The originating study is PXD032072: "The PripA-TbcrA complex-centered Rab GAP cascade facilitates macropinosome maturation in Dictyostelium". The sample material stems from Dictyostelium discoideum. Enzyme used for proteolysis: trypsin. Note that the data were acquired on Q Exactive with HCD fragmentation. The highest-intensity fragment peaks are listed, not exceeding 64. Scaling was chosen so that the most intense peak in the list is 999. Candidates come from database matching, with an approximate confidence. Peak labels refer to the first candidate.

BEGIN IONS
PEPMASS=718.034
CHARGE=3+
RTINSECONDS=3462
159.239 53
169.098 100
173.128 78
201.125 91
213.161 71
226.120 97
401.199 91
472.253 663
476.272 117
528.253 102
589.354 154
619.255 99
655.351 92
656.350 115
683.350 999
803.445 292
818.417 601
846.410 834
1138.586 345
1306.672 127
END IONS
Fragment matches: 476.272 = y(4); 589.354 = y(5) +I; 803.445 = y(7) +DV; 1138.586 = y(10) +GFM; 1306.672 = y(12) +PA; 472.253 = b(4); 683.350 = b(6) +PN; 846.410 = b(7) +Y; 655.351 = a(6); 818.417 = a(7); 169.098 = int. PA; 173.128 = int. IS-CO; 201.125 = int. IS; 213.161 = int. VI; 226.120 = int. PAG; 619.255 = int. PAGFMD
Best hit: VRTDPNYPAGFMDVISIEK (highly likely)
Mods: none
Chemical formula: C96H150N24O30S
Monoisotopic mass: 2151.0670 Da
Matched intensity: 93%
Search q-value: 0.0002
Protein match: Small ribosomal subunit protein eS4 (rps4, P51405)
Measured neutral mass: 2151.080 Da
Order taken from the database: V1-D4, P5-N6, P8-A9, G10-M12, D13-V14, S16-K19